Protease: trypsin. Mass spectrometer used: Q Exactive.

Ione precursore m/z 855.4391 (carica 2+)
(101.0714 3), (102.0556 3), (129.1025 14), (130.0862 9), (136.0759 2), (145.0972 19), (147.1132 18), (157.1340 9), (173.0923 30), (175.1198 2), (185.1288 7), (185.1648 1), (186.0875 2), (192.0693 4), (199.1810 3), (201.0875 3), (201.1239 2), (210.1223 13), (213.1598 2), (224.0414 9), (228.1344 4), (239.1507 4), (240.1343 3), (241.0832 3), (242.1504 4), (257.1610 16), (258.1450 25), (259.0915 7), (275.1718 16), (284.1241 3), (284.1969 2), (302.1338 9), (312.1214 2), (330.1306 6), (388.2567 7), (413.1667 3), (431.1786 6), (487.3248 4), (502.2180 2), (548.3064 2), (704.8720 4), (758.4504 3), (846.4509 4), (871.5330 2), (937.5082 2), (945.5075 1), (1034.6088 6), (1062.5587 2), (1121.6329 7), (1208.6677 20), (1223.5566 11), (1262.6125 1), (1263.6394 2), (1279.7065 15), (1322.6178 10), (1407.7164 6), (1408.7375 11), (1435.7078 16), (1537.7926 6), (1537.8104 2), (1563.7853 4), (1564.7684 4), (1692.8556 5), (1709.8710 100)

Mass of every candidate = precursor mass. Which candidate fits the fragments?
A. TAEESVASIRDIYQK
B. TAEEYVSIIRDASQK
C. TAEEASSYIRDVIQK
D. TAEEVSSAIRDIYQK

Pick C, TAEEASSYIRDVIQK. b and y ions that find a matching peak: 11 for A, 11 for B, 21 for C and 11 for D.

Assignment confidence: confident
Annotated peaks:
immonium Q	101.0714
immonium E	102.0556
y1-H2O	129.1025
y1-NH3	130.0862
immonium Y	136.0759
a2	145.0972
y1	147.1132
b2	173.0923
internal-VI-CO	185.1648
internal-AE	201.0875
internal-VI	213.1598
internal-EE-H2O	241.0832
internal-IQ	242.1504
y2-H2O	257.1610
y2-NH3	258.1450
internal-EE	259.0915
y2	275.1718
b3-H2O	284.1241
b3	302.1338
internal-AEE-H2O	312.1214
internal-AEE	330.1306
y3	388.2567
b4-H2O	413.1667
b4	431.1786
y4	487.3248
b5	502.2180
y12++	704.8720
y6	758.4504
y7	871.5330
y8	1034.6088
y9	1121.6329
y10	1208.6677
b11	1223.5566
y11	1279.7065
b12	1322.6178
a13	1407.7164
y12	1408.7375
b13	1435.7078
y13	1537.7926
b14	1563.7853
parent	1709.8710